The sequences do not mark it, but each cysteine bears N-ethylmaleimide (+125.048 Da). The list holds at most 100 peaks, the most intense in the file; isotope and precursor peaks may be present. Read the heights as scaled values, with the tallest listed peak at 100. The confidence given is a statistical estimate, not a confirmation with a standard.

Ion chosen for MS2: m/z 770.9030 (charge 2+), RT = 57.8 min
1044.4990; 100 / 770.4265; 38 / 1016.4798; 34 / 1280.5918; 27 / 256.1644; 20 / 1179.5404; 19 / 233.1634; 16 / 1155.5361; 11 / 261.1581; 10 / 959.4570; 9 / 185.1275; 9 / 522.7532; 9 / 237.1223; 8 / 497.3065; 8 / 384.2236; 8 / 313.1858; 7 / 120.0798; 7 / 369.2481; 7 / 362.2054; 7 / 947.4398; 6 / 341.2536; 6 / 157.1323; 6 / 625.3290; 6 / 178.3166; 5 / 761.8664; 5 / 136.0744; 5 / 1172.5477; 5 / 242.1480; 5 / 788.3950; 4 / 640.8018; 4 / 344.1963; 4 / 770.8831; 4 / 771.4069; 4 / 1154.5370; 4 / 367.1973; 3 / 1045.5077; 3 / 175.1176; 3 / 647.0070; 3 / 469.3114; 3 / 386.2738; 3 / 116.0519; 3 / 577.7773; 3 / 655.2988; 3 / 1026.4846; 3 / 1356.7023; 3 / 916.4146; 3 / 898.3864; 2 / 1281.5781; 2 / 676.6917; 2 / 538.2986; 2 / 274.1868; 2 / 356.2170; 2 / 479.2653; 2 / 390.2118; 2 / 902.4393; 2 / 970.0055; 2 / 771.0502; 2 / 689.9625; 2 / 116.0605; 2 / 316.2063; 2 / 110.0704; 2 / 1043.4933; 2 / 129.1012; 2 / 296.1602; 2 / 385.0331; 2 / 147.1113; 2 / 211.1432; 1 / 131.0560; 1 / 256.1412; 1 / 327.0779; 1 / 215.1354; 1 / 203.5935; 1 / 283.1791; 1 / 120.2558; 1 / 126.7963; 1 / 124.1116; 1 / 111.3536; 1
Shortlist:
1. LAALQPPTTEEGWK, 0.99
Theoretical neutral mass: 1539.7933 Da | Error: -1.2 ppm | Bond coverage: 7 of 13 | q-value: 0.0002 | Measured neutral mass: 1539.791 Da | Order not fixed by the main ion series: L1-A2, P7-E11, G12-W13
Interpreted peaks:
ion	m/z
y1	147.1113
y3	390.2118
y8	947.4398
y9	1044.4990
y9 2+	522.7532
y10	1172.5477
b2	185.1275
b3	256.1644
b4	369.2481
b5	497.3065
y1-H2O	129.1012
y9-H2O	1026.4846
y10-H2O	1154.5370
y10-NH3	1155.5361
y10-H2O 2+	577.7773
a2	157.1323
a4	341.2536
a5	469.3114
internal-LQ	242.1480
internal-PPT	296.1602
internal-ALQ	313.1858
internal-AALQ	384.2236
y9 isotope	1045.5077
Probable co-eluting peptide: FLTYGGNYSTYVR (2+), giving y1 175.1176, b2 261.1581, y2 274.1868, b3 362.2054, y4 538.2986, y5 625.3290, y6 788.3950, b8 916.4146, y8 959.4570, y9 1016.4798, y10 1179.5404, y11 1280.5918

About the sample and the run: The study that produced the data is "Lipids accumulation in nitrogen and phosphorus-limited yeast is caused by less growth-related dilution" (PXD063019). Organisms in this study: Yarrowia lipolytica and Rhodotorula toruloides. Conditions of this sample: strain: IFO0880; material: cells; method: label-free data-dependent acquisition, Orbitrap Fusion Lumos. The protein sample was treated with trypsin for digestion. Acquired with HCD fragmentation.